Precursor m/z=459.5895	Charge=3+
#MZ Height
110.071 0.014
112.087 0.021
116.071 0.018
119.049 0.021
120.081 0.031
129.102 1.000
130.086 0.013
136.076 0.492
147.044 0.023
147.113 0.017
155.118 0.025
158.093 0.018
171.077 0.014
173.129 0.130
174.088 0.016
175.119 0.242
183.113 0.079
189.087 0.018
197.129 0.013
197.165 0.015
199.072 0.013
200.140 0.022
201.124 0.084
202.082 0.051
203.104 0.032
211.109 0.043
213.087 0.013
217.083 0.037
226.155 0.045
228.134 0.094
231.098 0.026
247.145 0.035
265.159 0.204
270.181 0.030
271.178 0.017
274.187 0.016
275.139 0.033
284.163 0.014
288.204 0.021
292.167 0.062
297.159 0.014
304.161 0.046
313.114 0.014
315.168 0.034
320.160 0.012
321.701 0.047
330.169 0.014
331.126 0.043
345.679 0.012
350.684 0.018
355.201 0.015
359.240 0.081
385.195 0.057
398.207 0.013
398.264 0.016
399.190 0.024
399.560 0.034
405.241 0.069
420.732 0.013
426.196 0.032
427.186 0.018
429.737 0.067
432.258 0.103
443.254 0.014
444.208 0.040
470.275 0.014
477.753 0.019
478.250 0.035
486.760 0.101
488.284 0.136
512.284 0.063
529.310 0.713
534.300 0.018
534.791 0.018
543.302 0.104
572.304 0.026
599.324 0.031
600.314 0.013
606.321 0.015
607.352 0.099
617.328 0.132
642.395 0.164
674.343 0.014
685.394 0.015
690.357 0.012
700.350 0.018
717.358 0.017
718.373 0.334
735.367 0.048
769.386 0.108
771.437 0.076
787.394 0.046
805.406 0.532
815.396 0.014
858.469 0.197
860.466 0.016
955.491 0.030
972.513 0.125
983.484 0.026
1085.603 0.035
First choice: YKLNSELPKER
Certainty: near certain
Intensity explained: 50% | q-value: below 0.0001 | Protein match: Laminin subunit alpha-3 (LAMA3, Q16787) | Protein positions: 2658-2668
Fragment annotation:
- 112.087: imm(R-NH3)
- 136.076: imm(Y)
- 158.093: y1-NH3
- 174.088: int. NS-CO
- 175.119: y1
- 189.087: int. SE-CO
- 199.072: int. SE-H2O
- 200.140: int. LN-CO
- 202.082: int. NS
- 217.083: int. SE
- 226.155: int. PK
- 228.134: int. LN
- 265.159: y4++
- 275.139: b2-NH3
- 292.167: b2
- 297.159: int. LNS-H2O
- 304.161: y2
- 313.114: int. NSE-H2O
- 315.168: int. LNS
- 321.701: y5++
- 330.169: int. SEL
- 331.126: int. NSE
- 420.732: y7-H2O++
- 429.737: y7++
- 432.258: y3
- 444.208: int. LNSE
- 477.753: y8-H2O++
- 478.250: y8-NH3++
- 486.760: y8++
- 512.284: y4-NH3
- 529.310: y4
- 534.300: y9-H2O++
- 534.791: y9-NH3++
- 543.302: y9++
- 606.321: b5
- 607.352: y10++
- 642.395: y5
- 717.358: b6-H2O
- 735.367: b6
- 771.437: y6
- 858.469: y7
- 955.491: y8-NH3
- 972.513: y8
- 1085.603: y9

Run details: Species: Homo sapiens. The study asks how the expression level of the dominant keratin 14 R125P mutation, which causes epidermolysis bullosa simplex, reshapes the adhesome and matrisome. Integrin adhesion complexes were isolated from isogenic human keratinocyte lines expressing defined ratios of wild-type and mutant K14 and quantified by label-free spectral-count proteomics. Conditions of this sample: material: integrin adhesion complexes from keratinocytes; time: 72 h culture; extract: DTBP-crosslinked integrin adhesion complex isolation, in-gel trypsin digestion. Proteolytic enzyme: trypsin. Measured on Q Exactive HF.